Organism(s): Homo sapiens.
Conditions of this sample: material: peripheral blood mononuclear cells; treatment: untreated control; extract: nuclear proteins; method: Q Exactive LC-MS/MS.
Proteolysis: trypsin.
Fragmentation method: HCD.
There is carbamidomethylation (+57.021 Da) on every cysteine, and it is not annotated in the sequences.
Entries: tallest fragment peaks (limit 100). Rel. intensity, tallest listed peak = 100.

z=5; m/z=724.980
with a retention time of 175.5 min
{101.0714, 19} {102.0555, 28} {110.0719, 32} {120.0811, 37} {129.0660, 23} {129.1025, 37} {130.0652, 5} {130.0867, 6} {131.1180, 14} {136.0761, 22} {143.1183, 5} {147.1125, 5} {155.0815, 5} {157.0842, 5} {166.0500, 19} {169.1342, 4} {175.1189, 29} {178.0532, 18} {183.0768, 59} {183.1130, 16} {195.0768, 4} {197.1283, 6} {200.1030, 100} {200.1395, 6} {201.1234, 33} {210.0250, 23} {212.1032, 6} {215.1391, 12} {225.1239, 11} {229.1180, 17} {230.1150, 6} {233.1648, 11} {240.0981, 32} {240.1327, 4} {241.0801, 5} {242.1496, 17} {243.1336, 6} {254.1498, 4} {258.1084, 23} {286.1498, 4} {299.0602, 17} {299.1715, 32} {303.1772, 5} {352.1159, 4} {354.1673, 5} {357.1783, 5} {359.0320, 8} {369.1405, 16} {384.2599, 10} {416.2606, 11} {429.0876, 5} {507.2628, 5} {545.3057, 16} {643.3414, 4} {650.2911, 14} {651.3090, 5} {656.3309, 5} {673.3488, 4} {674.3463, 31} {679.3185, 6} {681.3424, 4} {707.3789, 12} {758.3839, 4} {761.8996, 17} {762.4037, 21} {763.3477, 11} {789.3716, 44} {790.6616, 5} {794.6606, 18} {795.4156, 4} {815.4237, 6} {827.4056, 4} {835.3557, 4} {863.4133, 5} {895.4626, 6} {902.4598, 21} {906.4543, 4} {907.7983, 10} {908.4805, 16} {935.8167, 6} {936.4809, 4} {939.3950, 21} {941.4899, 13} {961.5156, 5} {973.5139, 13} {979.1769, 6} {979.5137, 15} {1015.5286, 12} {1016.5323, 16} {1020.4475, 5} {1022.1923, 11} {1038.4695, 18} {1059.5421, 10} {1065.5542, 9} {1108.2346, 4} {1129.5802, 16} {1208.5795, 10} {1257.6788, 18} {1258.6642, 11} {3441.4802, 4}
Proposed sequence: AQVEQELTTLRLQLEETDHQKNLLDEELQR isolated at M+1
Conf.: 0.90
Elemental formula: C153H255N45O56 | Theoretical neutral mass: 3618.8489 Da | Intensity explained: 43% | Cleavages seen: 17 of 29 | Protein: Plectin (PLEC, Q15149) | Protein positions: 2319-2348
Peak assignments:
Q immonium: 101.0714
E immonium: 102.0555
H immonium: 110.0719
y1: 175.1189
b2-NH3: 183.0768
b2: 200.1030
y2-NH3: 286.1498
b3: 299.1715
y2: 303.1772
QVE internal: 357.1783
y3: 416.2606
y4: 545.3057
y5-H2O: 656.3309
y5: 674.3463
y12 2+: 761.8996
y12 2+ M+1: 762.4037
y6: 789.3716
y7: 902.4598
y22 3+: 907.7983
b16 2+: 941.4899
y24 3+: 979.1769
y24 3+ M+1: 979.5137
y8: 1015.5286
y8 M+1: 1016.5323
y25 3+: 1022.1923
y9: 1129.5802
y10: 1257.6788